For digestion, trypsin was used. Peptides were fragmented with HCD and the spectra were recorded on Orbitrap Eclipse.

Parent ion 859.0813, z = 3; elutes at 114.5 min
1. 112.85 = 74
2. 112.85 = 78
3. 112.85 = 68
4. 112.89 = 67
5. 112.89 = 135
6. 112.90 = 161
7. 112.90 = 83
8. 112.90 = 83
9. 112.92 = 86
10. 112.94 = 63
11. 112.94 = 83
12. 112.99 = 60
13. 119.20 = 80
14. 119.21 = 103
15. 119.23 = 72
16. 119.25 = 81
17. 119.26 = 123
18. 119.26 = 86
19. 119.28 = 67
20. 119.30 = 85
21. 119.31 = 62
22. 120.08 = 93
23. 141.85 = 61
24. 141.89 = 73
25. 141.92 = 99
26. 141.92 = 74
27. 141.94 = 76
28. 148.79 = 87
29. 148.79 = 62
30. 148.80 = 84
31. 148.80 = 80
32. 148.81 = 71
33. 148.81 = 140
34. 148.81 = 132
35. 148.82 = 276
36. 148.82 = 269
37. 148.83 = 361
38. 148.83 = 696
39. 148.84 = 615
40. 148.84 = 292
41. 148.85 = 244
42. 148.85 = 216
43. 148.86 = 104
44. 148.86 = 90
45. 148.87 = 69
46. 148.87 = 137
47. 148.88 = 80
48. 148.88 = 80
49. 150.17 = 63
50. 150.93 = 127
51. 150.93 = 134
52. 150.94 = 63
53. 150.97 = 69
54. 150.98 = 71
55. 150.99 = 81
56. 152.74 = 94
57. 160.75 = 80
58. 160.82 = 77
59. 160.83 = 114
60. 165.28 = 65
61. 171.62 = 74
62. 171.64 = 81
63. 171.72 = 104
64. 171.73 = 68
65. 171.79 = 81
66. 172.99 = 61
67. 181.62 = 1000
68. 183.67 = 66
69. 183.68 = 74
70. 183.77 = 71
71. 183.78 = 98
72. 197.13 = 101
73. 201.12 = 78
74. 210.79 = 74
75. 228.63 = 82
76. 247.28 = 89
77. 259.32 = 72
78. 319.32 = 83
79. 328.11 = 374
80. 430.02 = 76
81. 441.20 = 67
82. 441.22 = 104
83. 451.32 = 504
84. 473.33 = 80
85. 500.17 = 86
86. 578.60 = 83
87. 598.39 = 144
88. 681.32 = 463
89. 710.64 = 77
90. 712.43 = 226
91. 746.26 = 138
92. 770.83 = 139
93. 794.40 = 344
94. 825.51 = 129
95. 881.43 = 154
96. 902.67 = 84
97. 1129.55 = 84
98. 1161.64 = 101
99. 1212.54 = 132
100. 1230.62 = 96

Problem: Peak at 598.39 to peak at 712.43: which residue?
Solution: The residue matching the gap of 114.04 is asparagine (N), residue mass 114.04.

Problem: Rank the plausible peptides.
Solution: {"[TMTpro]-TC[Carbamidomethyl]DISFS[Phospho]DPDDLLNFK[TMTpro]": "98%"}

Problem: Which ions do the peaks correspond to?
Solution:
m/z 120.08: imm(F)
m/z 451.32: y1
m/z 598.39: y2
m/z 681.32: b3
m/z 712.43: y3
m/z 794.40: b4
m/z 825.51: y4
m/z 881.43: b5
m/z 1212.54: b8-H3PO4

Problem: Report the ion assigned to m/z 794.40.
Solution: Identity of m/z 794.40: b4 - the first 4 residues (TCDI), charge 1+.

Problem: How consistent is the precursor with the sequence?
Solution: Calc. m/z 859.0809, error +0.4 ppm.